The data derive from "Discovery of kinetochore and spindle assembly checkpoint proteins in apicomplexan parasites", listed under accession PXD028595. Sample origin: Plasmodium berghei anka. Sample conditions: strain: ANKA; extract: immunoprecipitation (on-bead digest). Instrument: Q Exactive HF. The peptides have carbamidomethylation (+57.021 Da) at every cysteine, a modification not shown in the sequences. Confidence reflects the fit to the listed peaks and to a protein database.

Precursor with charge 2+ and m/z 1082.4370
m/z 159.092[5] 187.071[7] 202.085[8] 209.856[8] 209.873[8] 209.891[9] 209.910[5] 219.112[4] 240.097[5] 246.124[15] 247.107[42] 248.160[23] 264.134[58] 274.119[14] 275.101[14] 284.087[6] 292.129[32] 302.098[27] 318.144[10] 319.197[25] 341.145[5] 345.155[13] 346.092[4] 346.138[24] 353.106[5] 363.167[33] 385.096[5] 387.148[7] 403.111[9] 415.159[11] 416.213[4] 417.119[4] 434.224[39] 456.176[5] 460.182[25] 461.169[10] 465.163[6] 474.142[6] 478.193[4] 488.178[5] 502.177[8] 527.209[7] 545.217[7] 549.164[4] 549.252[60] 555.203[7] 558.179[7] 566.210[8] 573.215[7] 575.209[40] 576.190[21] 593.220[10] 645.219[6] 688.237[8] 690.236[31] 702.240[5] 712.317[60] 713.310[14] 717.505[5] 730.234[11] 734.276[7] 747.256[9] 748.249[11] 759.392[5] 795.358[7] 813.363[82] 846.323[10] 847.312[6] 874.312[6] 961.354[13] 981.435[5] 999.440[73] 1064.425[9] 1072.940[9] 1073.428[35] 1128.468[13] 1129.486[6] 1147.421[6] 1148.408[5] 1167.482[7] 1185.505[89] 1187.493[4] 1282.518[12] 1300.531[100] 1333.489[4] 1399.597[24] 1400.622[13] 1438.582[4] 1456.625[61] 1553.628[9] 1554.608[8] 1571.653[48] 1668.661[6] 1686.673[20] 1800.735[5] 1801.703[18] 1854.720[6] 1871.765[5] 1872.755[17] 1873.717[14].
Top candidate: QYAN[Deamidated]DN[Deamidated]GVDGEWTYDDATK (confident, 99%)
PTMs: deamidation on N4 and deamidation on N6 | Formula: C92H126N22O39 | Precursor error: +1.9 ppm | Bond coverage: 15 of 18
Interpreted peaks:
y2: 248.160
y3: 319.197
y4: 434.224
y5: 549.252
y6: 712.317
y7: 813.363
y8: 999.440
y10: 1185.505
y11: 1300.531
y12: 1399.597
y13: 1456.625
y14: 1571.653
y15: 1686.673
y16: 1801.703
y17: 1872.755
b2: 292.129
b3: 363.167
b4: 478.193
b5: 593.220
y4-H2O: 416.213
y7-H2O: 795.358
y8-H2O: 981.435
y11-H2O: 1282.518
y14-H2O: 1553.628
y14-NH3: 1554.608
y15-H2O: 1668.661
y17-H2O: 1854.720
b2-H2O: 274.119
b2-NH3: 275.101
b3-H2O: 345.155
b3-NH3: 346.138
b4-H2O: 460.182
b4-NH3: 461.169
b5-H2O: 575.209
b5-NH3: 576.190
b6-H2O: 690.236
b7-H2O: 747.256
b8-H2O: 846.323
b8-NH3: 847.312
b9-H2O: 961.354
b11-H2O: 1147.421
b11-NH3: 1148.408
b12-H2O: 1333.489
a2: 264.134
precursor-H2O++: 1073.428
internal-AN[Deamidated]: 187.071
internal-AN[Deamidated]D: 302.098
internal-N[Deamidated]DN[Deamidated]: 346.092
internal-DN[Deamidated]GV: 387.148
internal-N[Deamidated]DN[Deamidated]G: 403.111
internal-AN[Deamidated]DN[Deamidated]: 417.119
internal-YAN[Deamidated]D: 465.163
internal-DGEW: 488.178
imm W: 159.092
y6 isotope: 713.310
y12 isotope: 1400.622